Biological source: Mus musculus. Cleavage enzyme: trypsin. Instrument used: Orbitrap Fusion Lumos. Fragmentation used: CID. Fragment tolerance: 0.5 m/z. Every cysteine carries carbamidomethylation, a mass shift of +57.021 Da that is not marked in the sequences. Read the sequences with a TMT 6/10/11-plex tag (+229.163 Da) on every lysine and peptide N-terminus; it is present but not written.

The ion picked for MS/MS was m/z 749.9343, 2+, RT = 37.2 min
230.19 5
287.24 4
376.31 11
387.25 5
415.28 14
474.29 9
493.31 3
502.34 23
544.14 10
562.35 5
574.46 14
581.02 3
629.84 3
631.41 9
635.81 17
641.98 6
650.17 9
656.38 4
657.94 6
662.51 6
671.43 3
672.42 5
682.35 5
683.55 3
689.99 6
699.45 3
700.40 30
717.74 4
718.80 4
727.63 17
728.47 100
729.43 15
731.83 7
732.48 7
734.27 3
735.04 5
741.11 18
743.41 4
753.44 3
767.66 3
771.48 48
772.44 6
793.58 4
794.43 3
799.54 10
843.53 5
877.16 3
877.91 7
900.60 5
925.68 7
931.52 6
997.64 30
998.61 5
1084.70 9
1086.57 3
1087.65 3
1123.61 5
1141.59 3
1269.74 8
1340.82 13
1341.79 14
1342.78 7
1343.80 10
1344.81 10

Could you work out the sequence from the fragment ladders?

Precursor: m/z 749.9343; charge: 2+; neutral mass: 1497.854 Da.

y ions read from the C-terminal end; the starting point is water plus a proton (19.018):
y1 376.31: +357.29 = K(+229.16)
y3 574.46: +198.15 = a gap consistent with P + T, or V + V
y4 631.41: +56.95 = G
y5 728.47: +97.06 = P
y6 799.54: +71.07 = A
y7 900.60: +101.06 = T
y8 997.64: +97.04 = P
y9 1084.70: +87.06 = S
From the end of the y ladder to the whole peptide (MH+): 414.16 = a gap consistent with A + N, or G + Q, after taking off the terminal +229.16

b ladder as read from the N-terminus, with a proton (1.007) as the base:
b1 287.24: +286.23 = G with the terminal +229.16
b2 415.28: +128.04 = Q
b3 502.34: +87.06 = S
b5 700.40: +198.06 = a gap consistent with P + T, or V + V
b6 771.48: +71.08 = A
b8 925.68: +154.20 = a gap consistent with G + P
b10 1123.61: +197.93 = a gap consistent with P + T, or V + V
The whole peptide (MH+ - H2O) lies 357.24 above the last b ion, matching K(+229.16)

Combined: GQSPTAPG[gap 197.93]K. These steps give only the mass of each gap.

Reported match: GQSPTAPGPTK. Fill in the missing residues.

PT accounts for the 197.93 gap (calc. 198.100).
Peptide mass: 1497.856 Da (calculated).

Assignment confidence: secure
Fragment matches: {"376.31": "y1", "574.46": "y3", "631.41": "y4", "728.47": "y5", "799.54": "y6", "900.60": "y7", "997.64": "y8", "1084.70": "y9", "287.24": "b1", "415.28": "b2", "502.34": "b3", "700.40": "b5", "771.48": "b6", "925.68": "b8", "1123.61": "b10", "682.35": "b5-H2O", "753.44": "b6-H2O", "387.25": "a2", "474.29": "a3", "672.42": "a5", "741.11": "precursor-H2O 2+", "729.43": "y5 13C", "772.44": "b6 13C", "998.61": "y8 13C"}